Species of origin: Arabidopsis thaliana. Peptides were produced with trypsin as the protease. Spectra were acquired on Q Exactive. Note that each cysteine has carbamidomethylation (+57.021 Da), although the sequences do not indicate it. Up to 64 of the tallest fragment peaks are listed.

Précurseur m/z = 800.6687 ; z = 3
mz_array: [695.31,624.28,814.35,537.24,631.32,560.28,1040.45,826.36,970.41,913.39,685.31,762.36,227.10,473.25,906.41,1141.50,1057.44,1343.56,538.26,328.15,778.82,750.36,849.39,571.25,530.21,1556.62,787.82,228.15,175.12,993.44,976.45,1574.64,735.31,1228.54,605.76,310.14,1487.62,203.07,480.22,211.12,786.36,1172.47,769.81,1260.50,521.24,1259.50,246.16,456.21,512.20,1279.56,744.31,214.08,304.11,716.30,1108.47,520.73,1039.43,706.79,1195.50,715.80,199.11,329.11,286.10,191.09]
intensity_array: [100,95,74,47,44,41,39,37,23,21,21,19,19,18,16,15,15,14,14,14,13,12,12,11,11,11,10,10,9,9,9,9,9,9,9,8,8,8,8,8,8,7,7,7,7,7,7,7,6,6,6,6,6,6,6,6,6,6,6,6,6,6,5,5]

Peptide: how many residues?
Its length is 22 residues.

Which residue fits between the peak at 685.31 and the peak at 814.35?
That is a gap of 129.04, so it matches glutamate (E) (residue mass 129.04).

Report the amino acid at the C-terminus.
The residue is arginine (R).

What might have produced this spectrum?
ARFYM[Oxidation]EPETSDSGSMASGSM[Oxidation]AR
Confidence in the match: almost certain

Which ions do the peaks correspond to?
175.12 y(1)
199.11 EP-CO internal
203.07 SD internal
211.12 b(2)-NH3
227.10 EP internal
228.15 b(2)
246.16 y(2)
286.10 TSD-H2O internal
304.11 TSD internal
310.14 PET-H2O internal
328.15 PET internal
456.21 b(7)++
473.25 y(5)-CH4SO
480.22 y(4)
520.73 b(8)++
530.21 PETSD internal
537.24 y(5)
560.28 y(6)-CH4SO
571.25 b(9)++
605.76 b(10)-H2O++
624.28 y(6)
631.32 y(7)-CH4SO
685.31 b(5)
695.31 y(7)
706.79 b(12)-H2O++
715.80 b(12)++
716.30 b(12)++ isotope
735.31 b(13)-H2O++
744.31 b(13)++
750.36 b(6)-CH4SO
762.36 y(8)-CH4SO
778.82 b(14)-H2O++
786.36 a(6)
787.82 b(14)++
814.35 b(6)
826.36 y(8)
849.39 y(9)-CH4SO
906.41 y(10)-CH4SO
913.39 y(9)
970.41 y(10)
976.45 b(8)-CH4SO
993.44 y(11)-CH4SO
1039.43 y(11)-H2O
1040.45 b(8)
1057.44 y(11)
1108.47 y(12)-CH4SO
1141.50 b(9)
1172.47 y(12)
1195.50 y(13)-CH4SO
1228.54 b(10)
1259.50 y(13)
1260.50 y(13) isotope
1279.56 b(11)-CH4SO
1343.56 b(11)
1487.62 b(13)
1556.62 b(14)-H2O
1574.64 b(14)

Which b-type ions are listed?
b2, b5, b6, b7, b8, b9, b10, b11, b12, b13 and b14.